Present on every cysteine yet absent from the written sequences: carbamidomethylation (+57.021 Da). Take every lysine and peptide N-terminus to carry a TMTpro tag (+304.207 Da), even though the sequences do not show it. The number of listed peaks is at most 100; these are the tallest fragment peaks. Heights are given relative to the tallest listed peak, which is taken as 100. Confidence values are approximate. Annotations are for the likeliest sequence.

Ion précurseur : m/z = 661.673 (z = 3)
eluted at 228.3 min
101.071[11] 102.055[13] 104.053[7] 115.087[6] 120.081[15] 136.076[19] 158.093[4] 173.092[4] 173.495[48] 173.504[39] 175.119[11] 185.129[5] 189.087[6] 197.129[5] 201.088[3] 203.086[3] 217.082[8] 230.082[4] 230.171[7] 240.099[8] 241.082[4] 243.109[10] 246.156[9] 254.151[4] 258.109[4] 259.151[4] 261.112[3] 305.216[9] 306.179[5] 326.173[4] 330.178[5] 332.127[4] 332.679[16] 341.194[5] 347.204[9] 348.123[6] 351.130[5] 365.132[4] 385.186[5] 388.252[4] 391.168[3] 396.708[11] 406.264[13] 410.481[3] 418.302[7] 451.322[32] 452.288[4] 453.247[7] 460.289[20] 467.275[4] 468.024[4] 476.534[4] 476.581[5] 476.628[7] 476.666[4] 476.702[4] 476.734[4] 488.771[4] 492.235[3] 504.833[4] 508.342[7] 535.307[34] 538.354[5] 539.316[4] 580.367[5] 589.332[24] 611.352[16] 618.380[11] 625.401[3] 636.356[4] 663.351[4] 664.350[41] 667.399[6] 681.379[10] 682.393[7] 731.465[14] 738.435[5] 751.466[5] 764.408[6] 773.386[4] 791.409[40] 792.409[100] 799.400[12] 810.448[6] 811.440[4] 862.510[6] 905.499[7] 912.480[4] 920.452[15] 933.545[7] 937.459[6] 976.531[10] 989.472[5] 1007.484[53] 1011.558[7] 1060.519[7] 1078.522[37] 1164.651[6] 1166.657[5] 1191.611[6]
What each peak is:
- y1, 175.119
- y2, 246.156
- y3, 347.204
- y4, 460.289
- y5, 589.332
- y7, 791.409
- y8, 920.452
- y9, 1007.484
- y10, 1078.522
- y11, 1191.611
- b1, 406.264
- b2, 535.307
- b3, 664.350
- b4, 792.409
- b5, 905.499
- b6, 976.531
- y1-NH3, 158.093
- y3-NH3, 330.178
- y9-H2O, 989.472
- y10-H2O, 1060.519
- a3, 636.356
- a4, 764.408
- int. TA, 173.092
- int. LA, 185.129
- int. SE-CO, 189.087
- int. AE, 201.088
- int. MA, 203.086
- int. SE, 217.082
- int. EQ-H2O, 240.099
- int. EQ, 258.109
- int. EMA, 332.127
- int. SEM, 348.123
- Q immonium, 101.071
- E immonium, 102.055
- M immonium, 104.053
- whole tag, 305.216
Top hit: TQ(deam)EQLASEMAELTAR 99%
Modifications: deamidation on Q2 | Chemical formula: C76[13C]7H140N20[15N]2O31S | Explained intensity: 53% | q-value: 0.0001 | Taxon: Mus musculus | Precursor neutral mass: 1981.997 Da | Stretches of unproven order: M9-A10

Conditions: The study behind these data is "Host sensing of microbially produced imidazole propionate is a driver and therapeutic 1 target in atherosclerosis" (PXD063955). This one is from Mus musculus. Proteolysis: trypsin. These are HCD spectra acquired on Orbitrap Fusion.